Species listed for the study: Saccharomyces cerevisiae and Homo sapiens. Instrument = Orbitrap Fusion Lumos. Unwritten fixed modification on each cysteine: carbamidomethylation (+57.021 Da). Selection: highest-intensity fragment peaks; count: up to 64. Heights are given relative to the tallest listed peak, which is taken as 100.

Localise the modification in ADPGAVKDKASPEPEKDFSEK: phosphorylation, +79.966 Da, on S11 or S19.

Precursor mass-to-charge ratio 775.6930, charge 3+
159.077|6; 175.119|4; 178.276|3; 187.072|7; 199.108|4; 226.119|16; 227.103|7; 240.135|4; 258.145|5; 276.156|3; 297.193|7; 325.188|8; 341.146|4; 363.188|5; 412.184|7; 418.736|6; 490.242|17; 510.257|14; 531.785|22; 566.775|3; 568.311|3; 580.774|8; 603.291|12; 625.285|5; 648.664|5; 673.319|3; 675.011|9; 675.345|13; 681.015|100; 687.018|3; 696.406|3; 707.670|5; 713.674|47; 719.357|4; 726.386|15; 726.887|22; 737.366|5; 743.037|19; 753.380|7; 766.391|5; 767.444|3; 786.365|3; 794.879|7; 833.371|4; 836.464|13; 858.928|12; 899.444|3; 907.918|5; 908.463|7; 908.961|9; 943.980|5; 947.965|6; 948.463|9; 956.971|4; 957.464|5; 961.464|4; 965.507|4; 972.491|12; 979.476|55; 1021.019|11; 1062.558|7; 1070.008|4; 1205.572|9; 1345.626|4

S11 accounts for y8++ at 490.242, y4 at 510.257 and y8 at 979.476, which S19 cannot do. It is on S11, making the peptide ADPGAVKDKAS[Phospho]PEPEKDFSEK.

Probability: 99%
Marked peaks: 159.077 -> a2, 187.072 -> b2, 199.108 -> int PE-CO, 226.119 -> int PGA, 227.103 -> int PE, 258.145 -> y2-H2O, 276.156 -> y2, 325.188 -> int PGAV, 341.146 -> b4, 363.188 -> y3, 412.184 -> b5, 490.242 -> y8++, 510.257 -> y4, 568.311 -> int PGAVKD, 603.291 -> y10++, 625.285 -> y5, 713.674 -> y19+++, 743.037 -> parent-H3PO4+++, 753.380 -> y6, 794.879 -> y14-H3PO4++, 858.928 -> y15-H3PO4++, 907.918 -> y15++, 908.463 -> y16-H3PO4++, 908.961 -> y16-H3PO4++ isotope, 943.980 -> y17-H3PO4++, 961.464 -> y8-H2O, 972.491 -> y18-H3PO4++, 979.476 -> y8, 1021.019 -> y19-H3PO4++, 1070.008 -> y19++, 1205.572 -> y10